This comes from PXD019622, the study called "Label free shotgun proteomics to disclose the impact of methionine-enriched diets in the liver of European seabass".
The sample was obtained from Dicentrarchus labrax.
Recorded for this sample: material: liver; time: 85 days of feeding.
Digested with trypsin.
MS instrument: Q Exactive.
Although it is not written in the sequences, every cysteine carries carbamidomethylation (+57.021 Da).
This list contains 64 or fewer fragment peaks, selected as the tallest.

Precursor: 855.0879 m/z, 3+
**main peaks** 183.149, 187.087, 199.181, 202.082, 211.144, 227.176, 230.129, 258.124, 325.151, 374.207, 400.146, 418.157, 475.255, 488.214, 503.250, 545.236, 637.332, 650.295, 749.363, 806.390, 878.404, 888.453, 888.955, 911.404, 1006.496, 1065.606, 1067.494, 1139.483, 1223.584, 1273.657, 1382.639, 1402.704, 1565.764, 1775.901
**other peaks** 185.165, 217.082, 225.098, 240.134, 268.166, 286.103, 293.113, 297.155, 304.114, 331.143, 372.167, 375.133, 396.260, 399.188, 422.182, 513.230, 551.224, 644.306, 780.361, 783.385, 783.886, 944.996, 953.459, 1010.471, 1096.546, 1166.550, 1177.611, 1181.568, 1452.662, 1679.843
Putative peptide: AWNSDTLPIYEPGLKEVVESCR
Confidence: 99%
Next best: n/a
Molecular formula: C113H175N29O37S
Calculated monoisotopic mass: 2562.2424 Da
Matched intensity: 53%
Backbone bonds with an ion: 13 of 21
Protein: UDP-glucose 6-dehydrogenase (ugdh, A0A8C4ITG8)
Position in protein: 44-65
Neutral mass: 2562.242 Da
Order not shown by the fragments: A1-W2, S4-T6, P8-I9, P12-L14, S20-R22
Identified fragments: 230.13 -> a2, 258.12 -> b2, 268.17 -> int. PGL, 286.10 -> int. SDT-H2O, 304.11 -> int. SDT, 372.17 -> b3, 374.21 -> int. PIY, 396.26 -> int. PGLK, 418.16 -> int. NSDT, 422.18 -> y3, 503.25 -> int. PIYE, 551.22 -> y4, 637.33 -> y11++, 650.30 -> y5, 749.36 -> y6, 783.39 -> y13++, 783.89 -> y13++ isotope, 878.40 -> y7, 888.45 -> y15++, 888.96 -> y15++ isotope, 945.00 -> y16++, 1006.50 -> y8, 1096.55 -> y19++, 1273.66 -> y11, 1402.70 -> y12, 1565.76 -> y13, 1775.90 -> y15